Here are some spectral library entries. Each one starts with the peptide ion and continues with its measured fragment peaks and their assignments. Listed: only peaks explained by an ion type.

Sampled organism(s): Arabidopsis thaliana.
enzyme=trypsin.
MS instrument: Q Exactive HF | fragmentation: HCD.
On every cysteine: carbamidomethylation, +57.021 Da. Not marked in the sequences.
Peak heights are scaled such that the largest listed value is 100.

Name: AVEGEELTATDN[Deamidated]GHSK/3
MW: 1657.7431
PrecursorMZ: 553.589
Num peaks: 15
110.072 7 H immonium
129.103 7 y1-H2O
143.118 100 a2
147.113 7 y1
171.112 32 b2
298.103 8 int. EGE-H2O
316.112 8 int. EGE
428.224 7 y4
543.250 13 y5
658.278 7 y6
759.325 27 y7
830.361 29 y8
913.391 6 y9-H2O
931.408 30 y9
1044.495 7 y10
Confidence: very high